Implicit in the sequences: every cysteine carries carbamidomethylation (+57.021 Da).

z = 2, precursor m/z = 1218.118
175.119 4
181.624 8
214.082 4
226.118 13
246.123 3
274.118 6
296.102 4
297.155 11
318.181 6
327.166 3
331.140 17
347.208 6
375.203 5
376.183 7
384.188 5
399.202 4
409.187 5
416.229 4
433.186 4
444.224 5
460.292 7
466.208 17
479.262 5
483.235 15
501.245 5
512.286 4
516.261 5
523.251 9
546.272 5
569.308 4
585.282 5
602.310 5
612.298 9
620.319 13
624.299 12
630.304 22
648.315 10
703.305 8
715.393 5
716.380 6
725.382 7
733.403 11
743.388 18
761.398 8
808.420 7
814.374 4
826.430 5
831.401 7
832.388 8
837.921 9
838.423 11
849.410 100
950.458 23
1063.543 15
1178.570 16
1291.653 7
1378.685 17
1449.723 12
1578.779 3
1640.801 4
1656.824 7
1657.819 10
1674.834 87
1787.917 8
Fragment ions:
- 376.183: y3 +NDK
- 523.251: y4 +F
- 624.299: y5 +T
- 849.410: y7 +PQ
- 950.458: y8 +T
- 1063.543: y9 +L
- 1178.570: y10 +D
- 1291.653: y11 +I
- 1378.685: y12 +S
- 1449.723: y13 +A
- 1674.834: y15 +PQ
- 837.921: y15++
- 1787.917: y16 +L
- 274.118: b2 +SW
- 331.140: b3 +G
- 444.224: b4 +L
- 501.245: b5 +G
- 648.315: b6 +F
- 761.398: b7 +L
- 831.401: y7-H2O
- 832.388: y7-NH3
- 1656.824: y15-H2O
- 1657.819: y15-NH3
- 483.235: b5-H2O
- 630.304: b6-H2O
- 743.388: b7-H2O
- 246.123: a2
- 416.229: a4
- 620.319: a6
- 733.403: a7
- 226.118: int(PQ)
- 297.155: int(PQA)
- 318.181: int(LGF)
- 327.166: int(TPQ)
- 375.203: int(GLGF)
- 384.188: int(PQAS)
- 612.298: int(PQASID)
- 703.305: int(PQTFND)
- 838.423: y15++ M+1
Peptide: SWGLGFLPQASIDLTPQTFNDK (0.99)
Modified residues: none
Molecular formula: C112H167N27O34
Monoisotopic mass: 2434.2169 Da
Share of listed intensity explained: 81%
Bond coverage: 16 of 21
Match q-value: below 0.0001

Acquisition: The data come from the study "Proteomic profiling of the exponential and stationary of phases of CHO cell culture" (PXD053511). Taxon: Cricetulus griseus. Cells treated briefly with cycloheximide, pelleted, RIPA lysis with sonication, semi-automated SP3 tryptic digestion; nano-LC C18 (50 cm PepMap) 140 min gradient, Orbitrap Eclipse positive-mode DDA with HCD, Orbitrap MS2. Recorded for this sample: strain: CHO-K1GS (non-antibody producing); material: cell pellet; medium: CD FortiCHO with 4 mM L-glutamine; treatment: cycloheximide before harvest; dose: 100 µg/ml for 5 min; time: 96 h (exponential phase). Digestion enzyme: trypsin. Fragmentation was carried out by HCD, with Orbitrap Eclipse as the instrument.